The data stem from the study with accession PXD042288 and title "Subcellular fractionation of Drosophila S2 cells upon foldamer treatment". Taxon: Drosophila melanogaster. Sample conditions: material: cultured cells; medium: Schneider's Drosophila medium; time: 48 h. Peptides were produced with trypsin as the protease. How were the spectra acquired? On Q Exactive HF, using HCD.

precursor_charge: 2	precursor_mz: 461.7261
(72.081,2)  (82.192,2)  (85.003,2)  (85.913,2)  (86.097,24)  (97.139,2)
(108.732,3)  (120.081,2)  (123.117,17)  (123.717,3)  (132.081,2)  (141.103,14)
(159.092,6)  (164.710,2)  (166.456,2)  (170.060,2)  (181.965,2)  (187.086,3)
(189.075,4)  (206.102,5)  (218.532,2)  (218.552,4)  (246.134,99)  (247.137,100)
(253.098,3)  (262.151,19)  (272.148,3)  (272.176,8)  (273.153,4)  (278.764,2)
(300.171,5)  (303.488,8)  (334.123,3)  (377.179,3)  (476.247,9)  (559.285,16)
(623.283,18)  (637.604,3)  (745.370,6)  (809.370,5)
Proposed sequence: IWM(ox)VDSR, probability 99%
Modified residues: oxidation on M3 | Molecular formula: C40H63N11O12S | Theoretical neutral mass: 921.4378 Da | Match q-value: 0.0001 | Neutral mass: 921.438 Da
Marked peaks: 72.08 -> imm. V | 86.10 -> imm. L/I | 159.09 -> imm. W | 262.15 -> y2 | 272.18 -> a2 | 300.17 -> b2 | 377.18 -> y3 | 476.25 -> y4 | 559.29 -> y5-CH4SO | 623.28 -> y5 | 809.37 -> y6